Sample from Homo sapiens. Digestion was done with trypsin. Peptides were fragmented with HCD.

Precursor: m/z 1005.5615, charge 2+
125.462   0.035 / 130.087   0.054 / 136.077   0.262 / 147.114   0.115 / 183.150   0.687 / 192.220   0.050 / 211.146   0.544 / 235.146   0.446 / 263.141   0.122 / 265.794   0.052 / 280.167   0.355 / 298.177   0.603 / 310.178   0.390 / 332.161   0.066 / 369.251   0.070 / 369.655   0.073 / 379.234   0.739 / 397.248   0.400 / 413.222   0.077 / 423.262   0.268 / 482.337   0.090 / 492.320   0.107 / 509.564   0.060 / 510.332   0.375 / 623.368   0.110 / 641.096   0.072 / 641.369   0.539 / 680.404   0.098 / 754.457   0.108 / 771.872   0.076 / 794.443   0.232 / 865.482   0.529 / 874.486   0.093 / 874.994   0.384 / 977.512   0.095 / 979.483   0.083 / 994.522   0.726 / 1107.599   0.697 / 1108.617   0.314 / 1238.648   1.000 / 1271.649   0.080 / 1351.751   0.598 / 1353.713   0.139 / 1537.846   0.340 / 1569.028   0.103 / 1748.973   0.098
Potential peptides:
1) YVPISVLMIEANGSILYK [99%]
Modifications: none | Molecular formula: C94H152N20O26S | Theoretical neutral mass: 2009.0907 Da | Precursor error: +8.8 ppm | Share of listed intensity explained: 78% | Bonds covered: 13 of 17 | Taxon: Homo sapiens | Measured neutral mass: 2009.108 Da | Order not fixed by the main ion series: Y1-V2, P3-I4, S5-V6, S14-I15
Peaks accounted for: y1 147.114; y2 310.178; y3 423.262; y5 623.368; y6 680.404; y7 794.443; y8 865.482; y9 994.522; y10 1107.599; y11 1238.648; y12 1351.751; y14 1537.846; y16 2+ 874.486; b2 263.141; y1-NH3 130.087; y9-NH3 977.512; b6-H2O 641.369; b7-H2O 754.457; a2 235.146; internal-PI-CO 183.150; internal-PI 211.146; internal-PIS-H2O 280.167; internal-PIS 298.177; internal-VPIS 397.248; internal-PISVL 510.332; immonium Y 136.077